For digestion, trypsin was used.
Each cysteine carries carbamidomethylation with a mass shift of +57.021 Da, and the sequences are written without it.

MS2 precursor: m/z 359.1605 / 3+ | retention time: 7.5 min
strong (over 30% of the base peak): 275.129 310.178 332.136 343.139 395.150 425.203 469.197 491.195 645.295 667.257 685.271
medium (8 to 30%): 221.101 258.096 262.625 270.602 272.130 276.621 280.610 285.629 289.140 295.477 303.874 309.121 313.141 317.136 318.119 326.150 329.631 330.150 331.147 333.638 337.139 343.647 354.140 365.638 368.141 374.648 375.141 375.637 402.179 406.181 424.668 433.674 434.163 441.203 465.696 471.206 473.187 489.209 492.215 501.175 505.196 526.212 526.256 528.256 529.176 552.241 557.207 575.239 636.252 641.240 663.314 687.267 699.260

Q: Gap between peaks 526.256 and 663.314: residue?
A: The residue mass of histidine (H) is 137.059, which matches the gap of 137.058.

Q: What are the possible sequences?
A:
* QM(ox)HHTDYK	95%

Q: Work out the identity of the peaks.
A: 310.178 = y2, 317.136 = b5-H2O++, 354.140 = int(HTD), 374.648 = b6-H2O++, 375.141 = b6-NH3++, 395.150 = b3-H2O, 425.203 = y3, 465.696 = y7-NH3++, 526.256 = y4, 645.295 = y5-H2O, 663.314 = y5

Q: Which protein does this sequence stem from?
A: Glucagon receptor (GCGR, P47871), residues 337 to 344.